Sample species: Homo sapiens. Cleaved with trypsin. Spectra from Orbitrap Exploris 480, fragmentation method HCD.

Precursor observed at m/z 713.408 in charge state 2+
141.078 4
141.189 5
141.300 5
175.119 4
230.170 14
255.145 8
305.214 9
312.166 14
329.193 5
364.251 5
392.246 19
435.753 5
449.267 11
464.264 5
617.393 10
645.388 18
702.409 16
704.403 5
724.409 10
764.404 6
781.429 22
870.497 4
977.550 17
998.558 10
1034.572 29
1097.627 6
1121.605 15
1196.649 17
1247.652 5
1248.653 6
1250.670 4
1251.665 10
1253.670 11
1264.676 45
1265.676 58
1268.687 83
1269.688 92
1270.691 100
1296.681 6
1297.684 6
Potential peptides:
1. (tmtpro)-SGPVGPAGAVGPR [99%]
Modifications: a TMTpro tag on the N-terminus; Chemical formula: C56[13C]7H105N17[15N]2O18; Calculated monoisotopic mass: 1424.8061 Da; Backbone bonds with an ion: 8 of 12; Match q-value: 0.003; Protein match: Collagen alpha-2(I) chain (COL1A2, P08123); Residues: 984-996; Species: Homo sapiens
Interpreted peaks:
y1 175.119
y2-NH3 255.145
whole tag 305.214
y3-NH3 312.166
y3 329.193
a1 364.251
b1 392.246
b2 449.267
a4 617.393
b4 645.388
b5 702.409
parent-H2O 2+ 704.403
y8 724.409
y9-NH3 764.404
y9 781.429
b7 870.497
y11 977.550
b9 998.558
y12 1034.572
b10 1097.627